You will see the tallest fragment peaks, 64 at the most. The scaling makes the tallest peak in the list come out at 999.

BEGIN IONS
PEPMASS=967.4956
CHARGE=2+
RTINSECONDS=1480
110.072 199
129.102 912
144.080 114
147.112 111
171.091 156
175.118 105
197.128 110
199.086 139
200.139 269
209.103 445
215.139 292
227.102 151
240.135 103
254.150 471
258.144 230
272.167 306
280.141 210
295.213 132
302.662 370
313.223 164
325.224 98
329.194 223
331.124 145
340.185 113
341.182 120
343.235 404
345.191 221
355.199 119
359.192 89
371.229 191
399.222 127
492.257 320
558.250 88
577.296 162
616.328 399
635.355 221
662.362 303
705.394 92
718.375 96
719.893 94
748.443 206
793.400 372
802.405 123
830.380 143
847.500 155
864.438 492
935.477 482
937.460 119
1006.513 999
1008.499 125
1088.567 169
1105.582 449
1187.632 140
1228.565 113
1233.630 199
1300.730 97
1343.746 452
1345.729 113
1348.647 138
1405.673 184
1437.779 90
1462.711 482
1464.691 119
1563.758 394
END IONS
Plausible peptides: {"LTGVTGGDQVAAAMGIYGPR": "99%"}
Modified residues: none
Formula: C83H136N24O27S
Theoretical neutral mass: 1932.9727 Da
Error: +2.0 ppm
Share of listed intensity explained: 48%
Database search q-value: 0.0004
Protein: Sedoheptulose-1,7-bisphosphatase, chloroplastic (LOC100828873, I1HTG2)
Protein positions: 200-219
Neutral mass: 1932.977 Da
Ions assigned: y10 at 1006.513; y8 at 864.438; y9 at 935.477; y15 at 1462.711; b3-H2O at 254.150; y11 at 1105.582; a4 at 343.235; y16 at 1563.758; y7 at 793.400; y4 at 492.257; y6 at 662.362; b2 at 215.139; int TGV at 258.144; y3 at 329.194; y12 at 1233.630; b4 at 371.229; y14 at 1405.673; y11-NH3 at 1088.567; int TGGD at 331.124; b2-H2O at 197.128; y1 at 175.118; int TGV-H2O at 240.135; int TGVT at 359.192

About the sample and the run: The sample was prepared from Brachypodium distachyon. Recorded for this sample: material: leaf; health: healthy; extract: co-immunoprecipitation eluate, in-gel trypsin digest. The proteins underwent trypsin digestion. Instrument: Q Exactive HF, HCD.